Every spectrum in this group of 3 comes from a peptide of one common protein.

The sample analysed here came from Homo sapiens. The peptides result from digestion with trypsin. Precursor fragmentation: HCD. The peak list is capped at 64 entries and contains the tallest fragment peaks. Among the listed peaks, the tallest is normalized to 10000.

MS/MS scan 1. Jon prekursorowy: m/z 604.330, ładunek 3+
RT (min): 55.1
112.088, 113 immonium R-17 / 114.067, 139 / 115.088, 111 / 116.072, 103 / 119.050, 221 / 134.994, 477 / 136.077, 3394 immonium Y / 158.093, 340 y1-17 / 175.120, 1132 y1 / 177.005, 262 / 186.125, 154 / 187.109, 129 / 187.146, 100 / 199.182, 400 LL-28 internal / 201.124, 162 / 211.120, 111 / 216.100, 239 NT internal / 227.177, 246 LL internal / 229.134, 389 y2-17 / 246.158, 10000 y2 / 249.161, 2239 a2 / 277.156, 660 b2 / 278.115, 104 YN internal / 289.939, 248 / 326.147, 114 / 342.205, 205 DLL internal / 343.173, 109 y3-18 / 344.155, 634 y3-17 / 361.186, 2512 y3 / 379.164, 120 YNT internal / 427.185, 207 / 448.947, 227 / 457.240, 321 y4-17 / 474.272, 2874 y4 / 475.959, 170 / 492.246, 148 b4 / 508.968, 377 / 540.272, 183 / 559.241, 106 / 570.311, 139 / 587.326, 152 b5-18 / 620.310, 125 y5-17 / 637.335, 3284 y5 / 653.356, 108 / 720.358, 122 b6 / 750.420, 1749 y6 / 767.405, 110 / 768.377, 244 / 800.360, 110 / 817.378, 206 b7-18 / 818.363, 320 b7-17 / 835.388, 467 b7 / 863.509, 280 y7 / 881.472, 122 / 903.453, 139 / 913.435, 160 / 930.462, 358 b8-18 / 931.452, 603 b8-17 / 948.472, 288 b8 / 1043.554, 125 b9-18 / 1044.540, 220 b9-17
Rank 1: LYNTLDDLLLYIN(deam)AR (99%)

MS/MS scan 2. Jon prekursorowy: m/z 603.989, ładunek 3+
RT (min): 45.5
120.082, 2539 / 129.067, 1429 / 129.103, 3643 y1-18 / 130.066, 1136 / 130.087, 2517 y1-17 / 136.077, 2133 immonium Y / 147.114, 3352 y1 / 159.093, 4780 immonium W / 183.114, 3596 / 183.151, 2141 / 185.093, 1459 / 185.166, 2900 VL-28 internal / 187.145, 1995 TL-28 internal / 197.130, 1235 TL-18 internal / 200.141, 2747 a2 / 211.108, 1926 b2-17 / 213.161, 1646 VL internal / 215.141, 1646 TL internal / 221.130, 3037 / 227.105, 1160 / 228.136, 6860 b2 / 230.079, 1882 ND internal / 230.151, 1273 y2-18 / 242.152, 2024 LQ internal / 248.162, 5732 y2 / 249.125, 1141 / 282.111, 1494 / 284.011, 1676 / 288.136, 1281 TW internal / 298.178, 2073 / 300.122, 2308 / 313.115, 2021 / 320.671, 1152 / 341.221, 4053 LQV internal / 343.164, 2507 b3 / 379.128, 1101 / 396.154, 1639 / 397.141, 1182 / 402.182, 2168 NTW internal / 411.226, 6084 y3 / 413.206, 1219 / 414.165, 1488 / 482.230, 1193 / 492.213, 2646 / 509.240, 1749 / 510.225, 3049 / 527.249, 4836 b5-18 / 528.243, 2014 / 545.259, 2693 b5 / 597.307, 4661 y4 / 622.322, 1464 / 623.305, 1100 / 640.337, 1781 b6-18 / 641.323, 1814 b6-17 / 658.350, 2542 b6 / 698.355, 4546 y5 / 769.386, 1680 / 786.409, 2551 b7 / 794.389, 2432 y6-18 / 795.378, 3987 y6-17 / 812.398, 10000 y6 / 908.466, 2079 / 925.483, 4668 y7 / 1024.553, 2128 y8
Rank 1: LNDTTLQVLNTWYTK (99%)

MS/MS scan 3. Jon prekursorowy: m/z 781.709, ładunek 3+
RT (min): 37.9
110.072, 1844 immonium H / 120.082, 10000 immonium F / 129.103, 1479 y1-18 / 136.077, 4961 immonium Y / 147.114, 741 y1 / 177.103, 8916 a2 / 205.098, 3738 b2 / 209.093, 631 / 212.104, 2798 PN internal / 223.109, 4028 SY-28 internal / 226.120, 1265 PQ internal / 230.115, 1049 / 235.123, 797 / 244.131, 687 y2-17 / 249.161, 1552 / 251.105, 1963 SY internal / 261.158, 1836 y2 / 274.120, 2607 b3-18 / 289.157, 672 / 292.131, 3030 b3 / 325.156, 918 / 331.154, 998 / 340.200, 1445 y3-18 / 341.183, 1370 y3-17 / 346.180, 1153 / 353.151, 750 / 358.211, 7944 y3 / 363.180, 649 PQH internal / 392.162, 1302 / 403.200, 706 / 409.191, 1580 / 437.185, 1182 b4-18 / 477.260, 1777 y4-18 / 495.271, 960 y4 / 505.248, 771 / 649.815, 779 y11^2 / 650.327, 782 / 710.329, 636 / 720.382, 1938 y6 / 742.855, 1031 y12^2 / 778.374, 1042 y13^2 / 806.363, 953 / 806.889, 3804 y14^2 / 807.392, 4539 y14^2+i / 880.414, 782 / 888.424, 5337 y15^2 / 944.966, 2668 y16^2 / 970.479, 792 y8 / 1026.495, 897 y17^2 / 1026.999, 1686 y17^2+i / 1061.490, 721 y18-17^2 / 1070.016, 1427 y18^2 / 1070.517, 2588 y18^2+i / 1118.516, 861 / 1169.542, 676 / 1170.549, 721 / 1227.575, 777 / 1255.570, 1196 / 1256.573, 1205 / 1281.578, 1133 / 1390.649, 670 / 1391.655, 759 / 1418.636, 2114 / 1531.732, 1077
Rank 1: GFSYLYGAWGRDYSPQHPNK (99%)

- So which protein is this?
  Olfactomedin-4 (OLFM4, Q6UX06).

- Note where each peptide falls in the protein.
  GFSYLYGAWGRDYSPQHPNK (266-285), LYNTLDDLLLYINAR (305-319), LNDTTLQVLNTWYTK (410-424).

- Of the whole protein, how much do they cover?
  They cover 50 of 510 residues (10%).